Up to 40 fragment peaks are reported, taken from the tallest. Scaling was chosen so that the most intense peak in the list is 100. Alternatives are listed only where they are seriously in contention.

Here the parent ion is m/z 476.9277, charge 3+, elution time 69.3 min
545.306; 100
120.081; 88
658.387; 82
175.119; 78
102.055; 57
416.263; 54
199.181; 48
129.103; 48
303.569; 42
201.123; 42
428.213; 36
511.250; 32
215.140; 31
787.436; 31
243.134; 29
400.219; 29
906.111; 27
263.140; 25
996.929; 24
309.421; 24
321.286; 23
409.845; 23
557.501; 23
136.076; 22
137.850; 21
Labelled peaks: 175.119 -> y1 +R, 416.263 -> y3 +QL, 545.306 -> y4 +E, 658.387 -> y5 +L, 787.436 -> y6 +E, 243.134 -> b2 +LE, 428.213 -> b4 +NA, 215.140 -> a2, 400.219 -> a4, 102.055 -> imm. E
Top candidate: LENALTELEQLR
Estimated confidence: secure
PTMs: none; Chemical formula: C61H105N17O22; Precursor mass error: -0.5 ppm; Share of listed intensity explained: 51%; Bond coverage: 7 of 11; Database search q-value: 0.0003; Source protein: Nucleoprotein TPR (TPR, A0AAA9T4R9); Location: 659-670; Taxon: Bos taurus; Neutral mass: 1427.761 Da

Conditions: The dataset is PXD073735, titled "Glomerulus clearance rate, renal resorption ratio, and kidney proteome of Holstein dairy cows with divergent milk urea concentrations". Organism: Bos taurus. Sample details: strain: German Holstein; material: kidney cortex and medulla; medium: total mixed ration, 15% crude protein. The sample was digested using trypsin. Run on Q Exactive HF.